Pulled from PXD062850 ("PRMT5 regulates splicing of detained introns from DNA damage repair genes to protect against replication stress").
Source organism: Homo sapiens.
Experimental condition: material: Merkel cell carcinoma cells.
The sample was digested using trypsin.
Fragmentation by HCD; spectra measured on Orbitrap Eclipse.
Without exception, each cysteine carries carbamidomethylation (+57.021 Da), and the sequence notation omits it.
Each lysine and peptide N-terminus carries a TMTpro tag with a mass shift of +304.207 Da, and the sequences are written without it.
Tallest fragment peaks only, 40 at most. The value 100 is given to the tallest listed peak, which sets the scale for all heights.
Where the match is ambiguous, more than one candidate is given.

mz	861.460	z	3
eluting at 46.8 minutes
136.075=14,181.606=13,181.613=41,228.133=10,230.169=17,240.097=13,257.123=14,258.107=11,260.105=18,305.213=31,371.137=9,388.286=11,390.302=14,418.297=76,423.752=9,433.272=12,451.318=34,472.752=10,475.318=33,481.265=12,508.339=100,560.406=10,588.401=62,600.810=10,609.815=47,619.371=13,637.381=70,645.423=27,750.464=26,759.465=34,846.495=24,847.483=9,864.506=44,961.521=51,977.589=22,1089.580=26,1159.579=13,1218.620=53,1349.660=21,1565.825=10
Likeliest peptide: IGIGNSDQEMQQLNLEGK, probability 99%
PTMs: only the fixed ones | Theoretical neutral mass: 2581.3667 Da | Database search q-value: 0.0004 | Protein: Recombining binding protein suppressor of hairless (RBPJ, Q06330) | Neutral mass: 2581.358 Da | Cleavage: one end was not made by the enzyme | Residues whose order the peaks leave open: none
Peak labels: y1 451.318; y2 508.339; y3 637.381; y4 750.464; y5 864.506; y6 977.589; b1 418.297; b2 475.318; b3 588.401; b4 645.423; b5 759.465; b6 846.495; b7 961.521; b8 1089.580; b9 1218.620; b10 1349.660; y3-H2O 619.371; y5-NH3 847.483; y5-H2O++ 423.752; a1 390.302; a3 560.406; int(LN) 228.133; int(QE-H2O) 240.097; int(QQ) 257.123; int(QE) 258.107; int(MQ) 260.105; cleaved tag 305.213